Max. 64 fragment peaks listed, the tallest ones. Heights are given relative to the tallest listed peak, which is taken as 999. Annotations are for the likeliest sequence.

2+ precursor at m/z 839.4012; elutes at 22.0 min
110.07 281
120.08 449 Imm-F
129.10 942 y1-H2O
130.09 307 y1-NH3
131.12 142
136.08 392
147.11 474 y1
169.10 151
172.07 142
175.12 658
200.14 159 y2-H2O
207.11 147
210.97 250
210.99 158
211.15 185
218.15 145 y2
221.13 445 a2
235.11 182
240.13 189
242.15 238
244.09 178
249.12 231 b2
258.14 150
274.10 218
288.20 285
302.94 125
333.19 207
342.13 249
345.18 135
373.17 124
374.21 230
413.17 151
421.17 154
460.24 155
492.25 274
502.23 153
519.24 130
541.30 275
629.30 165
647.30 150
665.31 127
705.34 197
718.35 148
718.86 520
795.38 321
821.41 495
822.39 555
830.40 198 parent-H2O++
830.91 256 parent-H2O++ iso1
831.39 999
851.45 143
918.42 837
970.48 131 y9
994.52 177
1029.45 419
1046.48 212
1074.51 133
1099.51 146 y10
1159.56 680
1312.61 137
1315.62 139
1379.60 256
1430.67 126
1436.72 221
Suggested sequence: TFTTQETITNAETAK with a sodium ion in place of a proton (+21.982 Da) (unlocalised)
ID confidence: 0.40

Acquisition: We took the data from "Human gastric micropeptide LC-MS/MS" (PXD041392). Organism: Homo sapiens. Sample conditions: extract: 3-10 kDa ultrafiltration fraction. Digestion was done with trypsin. These are HCD spectra acquired on Orbitrap Fusion Lumos.